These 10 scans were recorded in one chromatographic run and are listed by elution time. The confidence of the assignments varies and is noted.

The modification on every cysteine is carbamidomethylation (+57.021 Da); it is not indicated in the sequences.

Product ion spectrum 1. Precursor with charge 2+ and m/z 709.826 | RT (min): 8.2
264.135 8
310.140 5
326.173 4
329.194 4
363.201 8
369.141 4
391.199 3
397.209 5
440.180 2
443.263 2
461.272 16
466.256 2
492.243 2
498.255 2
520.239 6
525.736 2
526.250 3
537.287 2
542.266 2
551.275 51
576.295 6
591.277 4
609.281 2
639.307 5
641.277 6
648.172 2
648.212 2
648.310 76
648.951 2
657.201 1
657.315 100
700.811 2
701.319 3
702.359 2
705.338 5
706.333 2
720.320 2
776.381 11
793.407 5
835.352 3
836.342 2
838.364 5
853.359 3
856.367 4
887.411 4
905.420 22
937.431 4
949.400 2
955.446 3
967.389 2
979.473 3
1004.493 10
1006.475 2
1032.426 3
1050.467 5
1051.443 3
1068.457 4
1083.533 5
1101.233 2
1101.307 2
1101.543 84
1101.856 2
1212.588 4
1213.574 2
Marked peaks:
- y3, 329.194
- y4, 466.256
- y5, 537.287
- y8, 793.407
- y8^2+, 397.209
- y10, 979.473
- b3, 369.141
- b4, 440.180
- y8-NH3, 776.381
- y9-NH3, 905.420
- precursor-NH3^2+, 701.319
Top hit: [-17.0265]-QQEAGEGAQAHGPR
Posterior probability: 90%

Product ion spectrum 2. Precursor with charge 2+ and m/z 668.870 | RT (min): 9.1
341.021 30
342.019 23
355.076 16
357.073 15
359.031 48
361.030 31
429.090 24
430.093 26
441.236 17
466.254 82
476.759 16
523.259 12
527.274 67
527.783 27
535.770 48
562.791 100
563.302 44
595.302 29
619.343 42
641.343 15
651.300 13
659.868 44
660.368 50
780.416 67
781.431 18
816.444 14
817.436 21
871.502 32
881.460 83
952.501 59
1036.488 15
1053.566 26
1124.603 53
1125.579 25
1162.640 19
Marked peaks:
- y4, 466.254
- y5, 595.302
- y7, 780.416
- y8, 881.460
- y8^2+, 441.236
- y9, 952.501
- y9^2+, 476.759
- y10, 1053.566
- y10^2+, 527.274
- y11, 1124.603
- y11^2+, 562.791
- y12^2+, 619.343
- b9, 871.502
- b12, 1162.640
- precursor-H2O^2+, 659.868
- precursor-NH3^2+, 660.368
Top hit: VLATATGKEPGHR
Posterior probability: 99%

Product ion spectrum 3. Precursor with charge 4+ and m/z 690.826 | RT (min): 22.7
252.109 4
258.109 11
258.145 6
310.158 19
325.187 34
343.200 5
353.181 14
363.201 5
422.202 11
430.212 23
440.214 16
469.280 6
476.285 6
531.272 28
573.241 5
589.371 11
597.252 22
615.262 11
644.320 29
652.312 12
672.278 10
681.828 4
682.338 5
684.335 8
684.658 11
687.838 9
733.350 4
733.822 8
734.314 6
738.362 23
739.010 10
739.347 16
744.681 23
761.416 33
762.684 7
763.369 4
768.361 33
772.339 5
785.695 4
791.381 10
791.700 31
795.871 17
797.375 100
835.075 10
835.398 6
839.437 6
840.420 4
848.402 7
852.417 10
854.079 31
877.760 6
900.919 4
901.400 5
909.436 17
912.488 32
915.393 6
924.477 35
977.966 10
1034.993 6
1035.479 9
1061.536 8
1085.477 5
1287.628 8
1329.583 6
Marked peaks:
- y3, 363.201
- y4, 476.285
- y5, 589.371
- y7, 761.416
- y8, 924.477
- y9, 1061.536
- y9^2+, 531.272
- y11, 1287.628
- y11^2+, 644.320
- y12^2+, 687.838
- y13^2+, 738.362
- y14^2+, 795.871
- y15^2+, 852.417
- y16^2+, 909.436
- y17^2+, 977.966
- y17^3+, 652.312
- y18^2+, 1034.993
- y19^3+, 744.681
- y20^3+, 768.361
- y21^3+, 797.375
- y22^3+, 835.075
- y23^3+, 854.079
- y24^3+, 877.760
- b3, 258.109
- y16-NH3^2+, 900.919
- b4-H2O, 353.181
- b5-H2O, 440.214
- int. NH, 252.109
- int. GLS, 258.145
Top hit: EAGLSAYNHNLDTSPEHYGDIISTR
Posterior probability: 99%

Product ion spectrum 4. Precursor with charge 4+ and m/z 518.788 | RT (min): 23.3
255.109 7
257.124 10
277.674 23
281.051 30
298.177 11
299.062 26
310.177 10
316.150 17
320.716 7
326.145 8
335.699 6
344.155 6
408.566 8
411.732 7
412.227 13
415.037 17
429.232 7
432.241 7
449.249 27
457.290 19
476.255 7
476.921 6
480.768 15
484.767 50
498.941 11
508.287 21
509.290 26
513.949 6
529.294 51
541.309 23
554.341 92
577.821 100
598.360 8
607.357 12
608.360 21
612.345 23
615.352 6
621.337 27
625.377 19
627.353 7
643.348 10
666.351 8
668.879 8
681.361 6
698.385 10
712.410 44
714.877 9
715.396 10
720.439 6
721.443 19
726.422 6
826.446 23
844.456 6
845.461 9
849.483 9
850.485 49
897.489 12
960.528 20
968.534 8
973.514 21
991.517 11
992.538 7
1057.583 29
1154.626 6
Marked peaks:
- y4, 457.290
- y5, 554.341
- y5^2+, 277.674
- y6, 625.377
- y7, 712.410
- y9, 897.489
- y9^2+, 449.249
- y10, 968.534
- y10^2+, 484.767
- y11^2+, 541.309
- y13^2+, 643.348
- b8, 844.456
- b9, 991.517
- y8-H2O^2+, 411.732
- y8-NH3^2+, 412.227
- y10-NH3^2+, 476.255
- b6-H2O, 698.385
- b8-H2O, 826.446
- b9-H2O, 973.514
- int. AGQ, 257.124
- int. AGQS, 344.155
Top hit: EFTKPIAGFIAGQSAPPGKR
Posterior probability: 90%
Probably mixed in: SVELVGLYR, 2+, precursor 518.30. Ions: b3 316.150, b4 429.232, y4 508.287, y5 607.357, y6 720.439, y7 849.483

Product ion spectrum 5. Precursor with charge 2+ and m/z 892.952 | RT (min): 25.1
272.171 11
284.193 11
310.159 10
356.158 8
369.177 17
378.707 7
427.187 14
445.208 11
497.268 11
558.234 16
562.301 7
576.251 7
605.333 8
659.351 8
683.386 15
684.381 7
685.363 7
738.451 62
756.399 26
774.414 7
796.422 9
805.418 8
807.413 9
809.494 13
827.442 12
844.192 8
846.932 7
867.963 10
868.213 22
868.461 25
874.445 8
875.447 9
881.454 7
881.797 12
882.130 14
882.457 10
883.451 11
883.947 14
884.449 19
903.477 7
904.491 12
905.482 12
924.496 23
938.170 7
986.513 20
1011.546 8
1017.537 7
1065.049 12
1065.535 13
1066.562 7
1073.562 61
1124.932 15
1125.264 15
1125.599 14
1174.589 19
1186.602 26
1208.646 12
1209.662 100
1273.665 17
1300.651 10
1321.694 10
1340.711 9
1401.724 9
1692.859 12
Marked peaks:
- y7, 738.451
- y8, 809.494
- y10, 1011.546
- y12, 1209.662
- y12^2+, 605.333
- y13, 1340.711
- b6, 445.208
- b7, 576.251
- b5-H2O, 356.158
- b6-H2O, 427.187
- b7-H2O, 558.234
- precursor-H2O^2+, 883.947
- precursor-NH3^2+, 884.449
Top hit: GSAASAMPTAMAPPGLINK
Posterior probability: 90%

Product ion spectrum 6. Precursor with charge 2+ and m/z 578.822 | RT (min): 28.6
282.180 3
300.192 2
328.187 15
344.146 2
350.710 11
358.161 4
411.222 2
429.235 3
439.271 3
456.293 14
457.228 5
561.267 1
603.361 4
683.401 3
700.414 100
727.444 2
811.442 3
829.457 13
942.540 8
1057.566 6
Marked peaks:
- y4, 456.293
- y5, 603.361
- y6, 700.414
- y6^2+, 350.710
- y7, 829.457
- y8, 942.540
- y9, 1057.566
- b3, 328.187
- b4, 457.228
- y4-NH3, 439.271
- y7-H2O, 811.442
- a3, 300.192
- a4, 429.235
- int. PAL, 282.180
- int. DLE, 358.161
Top hit: VDLEPFPALR
Posterior probability: 99%

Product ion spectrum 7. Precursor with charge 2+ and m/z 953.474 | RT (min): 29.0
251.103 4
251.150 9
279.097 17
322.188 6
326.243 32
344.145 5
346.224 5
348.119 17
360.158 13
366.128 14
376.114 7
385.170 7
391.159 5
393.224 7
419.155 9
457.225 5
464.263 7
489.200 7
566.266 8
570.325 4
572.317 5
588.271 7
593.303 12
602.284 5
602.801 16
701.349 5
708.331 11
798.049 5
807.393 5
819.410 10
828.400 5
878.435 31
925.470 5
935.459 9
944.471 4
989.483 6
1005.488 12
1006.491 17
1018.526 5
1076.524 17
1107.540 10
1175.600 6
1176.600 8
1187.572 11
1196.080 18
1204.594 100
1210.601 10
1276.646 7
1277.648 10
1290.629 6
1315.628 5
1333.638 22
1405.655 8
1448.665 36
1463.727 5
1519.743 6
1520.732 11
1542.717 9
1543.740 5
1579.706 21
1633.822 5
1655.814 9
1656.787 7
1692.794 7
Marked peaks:
- y2, 322.188
- y3, 393.224
- y4, 464.263
- y5, 593.303
- y6, 708.331
- y8, 878.435
- y9, 1006.491
- y10, 1107.540
- y11, 1204.594
- y11^2+, 602.801
- y12, 1333.638
- y13, 1448.665
- y14, 1579.706
- y15, 1692.794
- b3, 326.243
- b5, 572.317
- b6, 701.349
- y11-NH3, 1187.572
- y12-H2O, 1315.628
- int. LMD, 360.158
- int. MDE, 376.114
- int. LMDE, 489.200
Top hit: VLLMDEPTQGLDEAAFR selected as M+1
Posterior probability: 90%

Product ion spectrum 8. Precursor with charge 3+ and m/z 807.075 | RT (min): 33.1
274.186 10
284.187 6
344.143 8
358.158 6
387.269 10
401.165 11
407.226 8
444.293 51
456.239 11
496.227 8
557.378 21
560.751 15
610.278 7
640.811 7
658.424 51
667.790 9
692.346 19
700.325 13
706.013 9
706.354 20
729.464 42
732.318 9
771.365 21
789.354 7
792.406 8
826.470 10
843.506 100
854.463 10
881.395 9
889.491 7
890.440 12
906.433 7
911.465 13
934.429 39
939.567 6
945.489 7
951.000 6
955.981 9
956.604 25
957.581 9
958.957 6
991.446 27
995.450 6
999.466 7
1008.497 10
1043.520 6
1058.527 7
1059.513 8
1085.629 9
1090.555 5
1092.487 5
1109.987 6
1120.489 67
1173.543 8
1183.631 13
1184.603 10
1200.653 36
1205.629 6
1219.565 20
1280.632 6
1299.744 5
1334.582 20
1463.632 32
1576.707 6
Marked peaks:
- y2, 274.186
- y3, 387.269
- y4, 444.293
- y5, 557.378
- y6, 658.424
- y7, 729.464
- y8, 843.506
- y9, 956.604
- y10, 1085.629
- y11, 1200.653
- y12, 1299.744
- b6, 700.325
- b7, 771.365
- b8, 934.429
- b9, 991.446
- b9^2+, 496.227
- b10, 1120.489
- b10^2+, 560.751
- b11, 1219.565
- b11^2+, 610.278
- b12, 1334.582
- b12^2+, 667.790
- b13, 1463.632
- b13^2+, 732.318
- b14, 1576.707
- b16^2+, 881.395
- y8-NH3, 826.470
- y9-NH3, 939.567
- y11-NH3, 1183.631
- a8, 906.433
- a10, 1092.487
- int. EVD, 344.143
- int. DEL, 358.158
- int. GEVD, 401.165
Top hit: DDVRVDAYGEVDELNATLGLVR
Posterior probability: 50%
Close rivals: DDVRVDAYGEVDELNATIGLVR (prob. 50%)

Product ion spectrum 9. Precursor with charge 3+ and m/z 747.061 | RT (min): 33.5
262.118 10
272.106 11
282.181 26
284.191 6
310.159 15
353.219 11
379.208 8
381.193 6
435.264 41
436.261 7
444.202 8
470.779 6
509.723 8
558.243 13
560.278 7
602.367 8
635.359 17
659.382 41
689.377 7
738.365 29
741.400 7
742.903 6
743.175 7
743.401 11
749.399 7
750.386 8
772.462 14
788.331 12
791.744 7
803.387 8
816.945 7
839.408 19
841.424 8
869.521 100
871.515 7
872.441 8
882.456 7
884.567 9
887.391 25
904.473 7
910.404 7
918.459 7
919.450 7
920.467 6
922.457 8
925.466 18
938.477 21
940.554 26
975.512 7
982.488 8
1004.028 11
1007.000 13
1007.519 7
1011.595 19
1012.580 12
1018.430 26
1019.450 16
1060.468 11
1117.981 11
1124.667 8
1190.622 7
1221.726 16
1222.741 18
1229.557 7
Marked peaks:
- y6, 602.367
- y7, 659.382
- y8, 772.462
- y9, 869.521
- y9^2+, 435.264
- y10, 940.554
- y10^2+, 470.779
- y11, 1011.595
- y12, 1124.667
- y13, 1221.726
- b8, 788.331
- b9, 887.391
- b10, 1018.430
- int. PLA, 282.181
- int. PLAA, 353.219
Top hit: LEDAGCAAVMPLAAPIGSGLGIR
Posterior probability: 90%

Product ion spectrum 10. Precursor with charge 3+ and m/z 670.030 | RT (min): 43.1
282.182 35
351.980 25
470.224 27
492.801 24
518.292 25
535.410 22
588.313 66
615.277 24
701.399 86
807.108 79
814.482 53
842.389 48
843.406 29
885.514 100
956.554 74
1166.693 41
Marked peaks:
- y5, 588.313
- y6, 701.399
- y7, 814.482
- y8, 885.514
- y9, 956.554
- y11, 1166.693
- b8, 842.389
- int. PLA, 282.182
Top hit: QVDIADAEPLAALLNEVAR
Posterior probability: 90%

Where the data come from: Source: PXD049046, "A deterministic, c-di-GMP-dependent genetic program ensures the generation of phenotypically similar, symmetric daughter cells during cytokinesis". Sample source (organism): Myxococcus xanthus. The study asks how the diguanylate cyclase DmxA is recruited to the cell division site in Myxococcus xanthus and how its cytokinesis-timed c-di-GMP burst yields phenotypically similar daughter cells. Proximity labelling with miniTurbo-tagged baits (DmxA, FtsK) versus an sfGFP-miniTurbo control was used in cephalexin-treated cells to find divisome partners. Sample conditions: material: cells; treatment: biotin 100 µM and cephalexin 35 µg/ml; time: 4 h; medium: 1% CTT liquid medium; extract: streptavidin enrichment of biotinylated proteins, on-bead tryptic digest. Protein digestion was performed with trypsin. How were the spectra acquired? On Orbitrap Exploris 480, using HCD.